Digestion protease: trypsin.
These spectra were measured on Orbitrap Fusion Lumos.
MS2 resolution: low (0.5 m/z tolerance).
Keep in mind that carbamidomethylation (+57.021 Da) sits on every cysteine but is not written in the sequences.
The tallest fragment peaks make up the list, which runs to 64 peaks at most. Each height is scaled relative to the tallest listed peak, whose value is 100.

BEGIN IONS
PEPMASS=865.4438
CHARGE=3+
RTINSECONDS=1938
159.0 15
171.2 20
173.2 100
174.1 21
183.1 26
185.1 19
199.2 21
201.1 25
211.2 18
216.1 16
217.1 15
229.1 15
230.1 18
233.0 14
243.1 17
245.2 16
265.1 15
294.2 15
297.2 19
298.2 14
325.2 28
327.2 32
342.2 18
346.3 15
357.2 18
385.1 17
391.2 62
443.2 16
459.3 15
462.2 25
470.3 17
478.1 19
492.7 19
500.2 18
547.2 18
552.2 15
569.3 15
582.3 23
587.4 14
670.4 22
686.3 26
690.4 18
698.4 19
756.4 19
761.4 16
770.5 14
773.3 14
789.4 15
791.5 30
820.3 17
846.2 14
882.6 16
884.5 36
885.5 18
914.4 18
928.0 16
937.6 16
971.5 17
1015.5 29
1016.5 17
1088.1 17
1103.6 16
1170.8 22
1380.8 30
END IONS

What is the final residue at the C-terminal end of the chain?
Lysine (K).

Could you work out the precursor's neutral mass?
The calculation (m/z − 1.00728) × 3 returns 2593.310 Da.

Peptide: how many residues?
Residue count: 23.

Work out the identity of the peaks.
mz,ion
294.2,y2 +FK
391.2,y3 +P
462.2,y4 +A
791.5,y7 +SNK
690.4,y12²⁺
756.4,y13²⁺ +M
820.3,y14²⁺ +E
201.1,b2 +TV
385.1,b7²⁺
770.5,b14²⁺
686.3,y6-H2O
773.3,y7-H2O
183.1,b2-H2O
173.2,a2

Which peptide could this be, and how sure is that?
TVPTKLEEGEMPLNTYSNKAPFK
Estimated probability: 0.99